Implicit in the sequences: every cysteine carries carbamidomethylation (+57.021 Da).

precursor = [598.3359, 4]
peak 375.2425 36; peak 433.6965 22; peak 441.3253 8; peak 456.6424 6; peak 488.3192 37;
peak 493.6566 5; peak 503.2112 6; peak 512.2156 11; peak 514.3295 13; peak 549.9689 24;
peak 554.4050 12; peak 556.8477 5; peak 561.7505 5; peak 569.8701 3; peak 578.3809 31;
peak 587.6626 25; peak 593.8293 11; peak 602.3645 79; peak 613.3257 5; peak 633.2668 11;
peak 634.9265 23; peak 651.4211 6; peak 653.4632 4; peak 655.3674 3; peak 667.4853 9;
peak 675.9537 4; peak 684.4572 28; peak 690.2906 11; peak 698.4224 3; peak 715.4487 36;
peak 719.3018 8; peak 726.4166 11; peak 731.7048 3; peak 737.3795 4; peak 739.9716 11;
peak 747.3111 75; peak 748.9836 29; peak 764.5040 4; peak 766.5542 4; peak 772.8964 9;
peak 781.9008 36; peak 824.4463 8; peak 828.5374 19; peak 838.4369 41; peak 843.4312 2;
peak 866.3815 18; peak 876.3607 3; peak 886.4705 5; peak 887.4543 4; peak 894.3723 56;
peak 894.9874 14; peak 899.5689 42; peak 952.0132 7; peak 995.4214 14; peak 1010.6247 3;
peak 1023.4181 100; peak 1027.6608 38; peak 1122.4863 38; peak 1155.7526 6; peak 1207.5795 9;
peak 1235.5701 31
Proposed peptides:
1. SMREEGGFEVIKKAILNLSLR: 0.99
Modified residues: none
Explained intensity: 85%
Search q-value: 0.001
Assigned peaks:
peak 375.2425 36 y3; peak 433.6965 22 ?; peak 441.3253 8 ?; peak 456.6424 6 y12^3+; peak 488.3192 37 y4;
peak 493.6566 5 ?; peak 503.2112 6 b9-18^2+; peak 512.2156 11 b9^2+; peak 514.3295 13 y9^2+; peak 549.9689 24 ?;
peak 554.4050 12 ?; peak 556.8477 5 ?; peak 561.7505 5 b10^2+; peak 569.8701 3 y10-17^2+; peak 578.3809 31 y10^2+;
peak 587.6626 25 ?; peak 593.8293 11 parent-18^4+; peak 602.3645 79 y5; peak 613.3257 5 ?; peak 633.2668 11 b5;
peak 634.9265 23 y11^2+; peak 651.4211 6 ?; peak 653.4632 4 ?; peak 655.3674 3 ?; peak 667.4853 9 ?;
peak 675.9537 4 y12-17^2+; peak 684.4572 28 y12^2+; peak 690.2906 11 b6; peak 698.4224 3 y6-17; peak 715.4487 36 y6;
peak 719.3018 8 ?; peak 726.4166 11 ?; peak 731.7048 3 ?; peak 737.3795 4 b13-18^2+; peak 739.9716 11 y13-18^2+;
peak 747.3111 75 b7; peak 748.9836 29 y13^2+; peak 764.5040 4 ?; peak 766.5542 4 ?; peak 772.8964 9 b14-18^2+;
peak 781.9008 36 b14^2+; peak 824.4463 8 ?; peak 828.5374 19 y7; peak 838.4369 41 b15^2+; peak 843.4312 2 ?;
peak 866.3815 18 a8; peak 876.3607 3 b8-18; peak 886.4705 5 b16-17^2+; peak 887.4543 4 ?; peak 894.3723 56 b8;
peak 894.9874 14 b16^2+; peak 899.5689 42 y8; peak 952.0132 7 b17^2+; peak 995.4214 14 a9; peak 1010.6247 3 y9-17;
peak 1023.4181 100 b9; peak 1027.6608 38 y9; peak 1122.4863 38 b10; peak 1155.7526 6 y10; peak 1207.5795 9 a11;
peak 1235.5701 31 b11

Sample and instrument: Taxon: Arabidopsis thaliana. Sample details: material: rosette leaf, StrepTactin affinity eluate. Proteolytic enzyme: trypsin. Note that the instrument was Q Exactive.